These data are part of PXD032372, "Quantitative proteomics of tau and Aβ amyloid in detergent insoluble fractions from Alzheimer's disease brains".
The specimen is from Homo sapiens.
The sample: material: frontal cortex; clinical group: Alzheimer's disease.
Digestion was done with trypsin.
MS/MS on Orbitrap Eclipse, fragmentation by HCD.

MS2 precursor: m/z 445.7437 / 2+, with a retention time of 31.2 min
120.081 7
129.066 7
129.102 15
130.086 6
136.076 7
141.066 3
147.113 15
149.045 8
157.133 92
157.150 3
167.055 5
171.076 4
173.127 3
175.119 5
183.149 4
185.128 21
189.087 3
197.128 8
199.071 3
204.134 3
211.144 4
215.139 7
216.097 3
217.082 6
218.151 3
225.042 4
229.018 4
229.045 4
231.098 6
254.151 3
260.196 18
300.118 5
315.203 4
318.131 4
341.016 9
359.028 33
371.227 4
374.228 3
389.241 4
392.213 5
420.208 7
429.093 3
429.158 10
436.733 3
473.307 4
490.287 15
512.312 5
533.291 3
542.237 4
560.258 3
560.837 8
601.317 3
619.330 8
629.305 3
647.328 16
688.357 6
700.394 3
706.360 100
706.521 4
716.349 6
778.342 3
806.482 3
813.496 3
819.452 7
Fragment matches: y1 +K at 147.113, y2 +L at 260.196, y3 +E at 389.241, y4 +T at 490.287, y5 +E at 619.330, y6 +S at 706.360, y7 +L at 819.452, b2 +AL at 185.128, y1-H2O at 129.102, y1-NH3 at 130.086, y3-H2O at 371.227, y5-H2O at 601.317, y6-H2O at 688.357, b3-H2O at 254.151, a2 at 157.133, int(SE-CO) at 189.087, int(SE-H2O) at 199.071, int(SE) at 217.082, int(ET) at 231.098, int(SET-H2O) at 300.118, int(SET) at 318.131
ID: ALSETELK (confidence 99%)
Formula: C38H67N9O15
Precursor mass error: -3.2 ppm
Share of listed intensity explained: 59%
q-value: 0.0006
Protein: PH and SEC7 domain-containing protein 1 (PSD, A5PKW4)
Position in protein: 807-814
Protein's organism: Homo sapiens
Precursor neutral mass: 889.473 Da